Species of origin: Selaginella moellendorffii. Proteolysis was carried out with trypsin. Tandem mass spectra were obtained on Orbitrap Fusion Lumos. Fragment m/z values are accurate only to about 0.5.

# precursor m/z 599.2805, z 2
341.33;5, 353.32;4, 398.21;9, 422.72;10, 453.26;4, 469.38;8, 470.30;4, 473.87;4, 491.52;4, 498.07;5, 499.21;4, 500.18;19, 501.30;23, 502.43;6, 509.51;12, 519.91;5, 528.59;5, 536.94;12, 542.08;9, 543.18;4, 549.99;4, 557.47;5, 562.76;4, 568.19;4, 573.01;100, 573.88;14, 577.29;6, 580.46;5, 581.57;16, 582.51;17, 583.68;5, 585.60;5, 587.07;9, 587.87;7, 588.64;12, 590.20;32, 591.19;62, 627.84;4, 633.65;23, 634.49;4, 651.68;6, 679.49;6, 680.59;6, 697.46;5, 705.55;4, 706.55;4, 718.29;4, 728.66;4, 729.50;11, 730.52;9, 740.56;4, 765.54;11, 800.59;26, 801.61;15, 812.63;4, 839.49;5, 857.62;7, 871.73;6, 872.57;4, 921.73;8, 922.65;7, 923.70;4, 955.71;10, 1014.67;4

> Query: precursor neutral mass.
By the relation M = (m/z − 1.00728) × 2, M is 1196.546 Da.

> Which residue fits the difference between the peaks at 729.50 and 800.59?
Subtraction gives 71.09, which matches the residue mass of alanine (A) (71.04).

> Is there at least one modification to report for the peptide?
No modifications to list.

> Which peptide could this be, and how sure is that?
DPNAAEVYYR (confidence 0.98)

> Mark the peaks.
  398.21 b4
  469.38 b5
  501.30 y3
  502.43 y3 iso1
  542.08 y9 2+
  580.46 b6-H2O
  582.51 y4-H2O
  583.68 y4-H2O iso1
  590.20 prec-H2O 2+
  679.49 b7-H2O
  697.46 b7
  729.50 y5
  800.59 y6
  801.61 y6 iso1

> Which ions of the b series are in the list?
b4, b5 and b7.